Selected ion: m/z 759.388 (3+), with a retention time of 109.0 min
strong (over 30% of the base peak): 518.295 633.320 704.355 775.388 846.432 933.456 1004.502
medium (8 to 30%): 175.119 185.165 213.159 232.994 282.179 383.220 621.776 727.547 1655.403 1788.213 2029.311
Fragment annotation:
175.119: y1
185.165: a2
213.159: b2
282.179: b3-H2O
518.295: y4
633.320: y5
704.355: y6
775.388: y7
846.432: y8
933.456: y9
1004.502: y10
Proposed peptides:
1) VLSLTMSPDGATVASAAADETLR, good, 90%
Elemental formula: C95H162N26O36S; Matched intensity: 77%; Neutral mass: 2275.142 Da; Residues the ladder does not order: V1-L2, S3-V13, E20-L22

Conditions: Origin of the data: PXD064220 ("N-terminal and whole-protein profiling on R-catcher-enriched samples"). This sample is of Homo sapiens origin. Recorded for this sample: material: cell line lysate, R-catcher-enriched proteins; treatment: R-catcher pull-down (N-terminal arginylation binder); extract: whole-protein tryptic digest, high-pH RPLC fractionated; fraction: high-pH fraction 10. Proteolysis was carried out with trypsin. The measurements used Q Exactive as the mass spectrometer and HCD for fragmentation.